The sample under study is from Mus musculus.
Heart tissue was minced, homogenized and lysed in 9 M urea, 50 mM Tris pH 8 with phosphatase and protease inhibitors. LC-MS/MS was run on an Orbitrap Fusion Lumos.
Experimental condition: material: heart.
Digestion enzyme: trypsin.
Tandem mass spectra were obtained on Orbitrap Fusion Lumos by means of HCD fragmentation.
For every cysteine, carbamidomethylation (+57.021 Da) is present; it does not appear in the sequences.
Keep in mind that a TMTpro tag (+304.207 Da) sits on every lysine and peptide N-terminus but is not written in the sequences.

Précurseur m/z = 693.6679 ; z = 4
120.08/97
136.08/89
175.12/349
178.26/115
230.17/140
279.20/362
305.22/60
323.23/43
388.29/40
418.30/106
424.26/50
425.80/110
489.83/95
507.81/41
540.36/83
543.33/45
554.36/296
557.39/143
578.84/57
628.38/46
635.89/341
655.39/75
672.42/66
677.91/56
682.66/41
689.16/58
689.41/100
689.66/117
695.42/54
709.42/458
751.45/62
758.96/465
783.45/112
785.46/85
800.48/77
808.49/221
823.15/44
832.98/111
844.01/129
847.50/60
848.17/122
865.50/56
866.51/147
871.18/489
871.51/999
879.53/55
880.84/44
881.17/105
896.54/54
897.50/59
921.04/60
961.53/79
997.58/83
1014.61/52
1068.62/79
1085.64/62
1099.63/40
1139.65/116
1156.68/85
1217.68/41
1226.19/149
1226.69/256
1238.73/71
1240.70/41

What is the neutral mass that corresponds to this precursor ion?
Applying (m/z − 1.00728) × 4 yields 2770.642 Da.

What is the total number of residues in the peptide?
Number of residues: 18.

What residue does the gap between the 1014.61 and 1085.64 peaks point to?
Subtraction gives 71.03, which matches the residue mass of alanine (A) (71.04).

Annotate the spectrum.
758.96 [b7^2] | 709.42 [b6^2] | 279.20 [y4^2] | 175.12 [y1] | 635.89 [b5^2] | 554.36 [b4^2] | 808.49 [b8^2] | 866.51 [b17^3] | 557.39 [y4] | 844.01 [b9^2] | 689.66 [precursor-17^4 iso1] | 1139.65 [y10-17] | 783.45 [y6-17] | 832.98 [y14^2] | 425.80 [b2^2] | 418.30 [b1] | 689.41 [precursor-17^4] | 120.08 [immonium F] | 489.83 [b3^2] | 136.08 [immonium Y] | 785.46 [y17^3] | 1156.68 [y10] | 540.36 [y4-17] | 997.58 [y8-17] | 1068.62 [y9-17] | 961.53 [y16^2] | 800.48 [y6] | 655.39 [y5-17] | 1238.73 [y11-17] | 672.42 [y5] | 751.45 [y13^2] | 1085.64 [y9] | 305.22 [whole tag] | 921.04 [b11-18^2] | 897.50 [y15^2] | 689.16 [precursor-18^4] | 578.84 [y10^2] | 677.91 [y12^2] | 879.53 [b10^2] | 896.54 [y7-17] | 1014.61 [y8] | 628.38 [y11^2] | 543.33 [y9^2] | 507.81 [y8^2] | 1099.63 [b14-17^2]

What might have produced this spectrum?
LKQEYFVVAATLQDIIRR
Confidence in the match: very high, 99%

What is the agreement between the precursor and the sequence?
Theoretical m/z 693.6661; mass error +2.5 ppm.

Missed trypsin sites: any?
The enzyme failed to cut after K2 and R17, giving a count of 2.

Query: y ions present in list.
y1, y4, y5, y6, y8, y9, y10, y11, y12, y13, y14, y15, y16 and y17.

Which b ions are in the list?
b1, b2, b3, b4, b5, b6, b7, b8, b9, b10 and b17.